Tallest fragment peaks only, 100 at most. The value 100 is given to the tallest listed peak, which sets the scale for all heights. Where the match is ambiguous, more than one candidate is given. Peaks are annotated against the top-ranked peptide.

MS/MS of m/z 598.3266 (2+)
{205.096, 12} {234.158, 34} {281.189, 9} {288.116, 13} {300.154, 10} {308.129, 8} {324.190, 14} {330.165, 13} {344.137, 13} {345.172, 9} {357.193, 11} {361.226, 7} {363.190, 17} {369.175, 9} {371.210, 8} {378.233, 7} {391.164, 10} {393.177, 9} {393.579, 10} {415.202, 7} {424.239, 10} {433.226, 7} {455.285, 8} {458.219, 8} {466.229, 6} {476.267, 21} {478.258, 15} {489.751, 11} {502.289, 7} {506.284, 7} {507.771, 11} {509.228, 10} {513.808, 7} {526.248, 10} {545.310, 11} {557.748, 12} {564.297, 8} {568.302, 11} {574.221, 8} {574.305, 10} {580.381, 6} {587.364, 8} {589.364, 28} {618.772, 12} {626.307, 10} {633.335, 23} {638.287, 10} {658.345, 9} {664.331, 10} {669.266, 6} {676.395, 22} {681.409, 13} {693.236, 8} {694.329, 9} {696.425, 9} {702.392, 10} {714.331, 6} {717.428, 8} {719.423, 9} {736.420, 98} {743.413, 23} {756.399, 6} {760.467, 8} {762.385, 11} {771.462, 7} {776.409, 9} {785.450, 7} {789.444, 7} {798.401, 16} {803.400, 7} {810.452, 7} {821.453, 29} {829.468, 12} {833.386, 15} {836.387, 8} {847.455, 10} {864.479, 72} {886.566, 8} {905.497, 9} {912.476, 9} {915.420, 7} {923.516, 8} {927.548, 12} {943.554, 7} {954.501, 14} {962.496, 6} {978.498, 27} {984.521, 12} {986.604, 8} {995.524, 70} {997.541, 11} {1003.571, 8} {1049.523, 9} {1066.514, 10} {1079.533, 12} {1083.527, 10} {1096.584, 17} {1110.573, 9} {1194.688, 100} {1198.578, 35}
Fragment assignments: 736.420 = y_6, 864.479 = y_7, 995.524 = y_8, 589.364 = y_5, 978.498 = y_8-NH3, 476.267 = y_4, 363.190 = y_3, 1096.584 = y_9, 330.165 = internal-IES, 1079.533 = y_9-NH3, 489.751 = y_8-NH3++, 424.239 = y_7-NH3++, 847.455 = y_7-NH3, 1049.523 = b_9, 345.172 = y_3-H2O, 962.496 = b_8
Candidates, best first:
1. VTMQFLIESK 0.99
Modifications: none
Elemental formula: C54H90N12O16S
Theoretical neutral mass: 1194.6318 Da
Mass error: +5.7 ppm
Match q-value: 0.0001
Neutral mass: 1194.639 Da

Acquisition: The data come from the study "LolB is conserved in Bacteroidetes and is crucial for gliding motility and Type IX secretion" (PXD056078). Sample organism: Flavobacterium johnsoniae. Outer membrane fractions of Flavobacterium johnsoniae wild type and lolA1 or lolB1 deletion strains grown in rich CYE medium were compared by label-free proteomics. The aim was to see which outer membrane proteins and lipoproteins, especially gliding and Type IX secretion components, depend on LolA1 and LolB1. The peptides come from proteins digested with trypsin. Spectrometer: timsTOF Pro.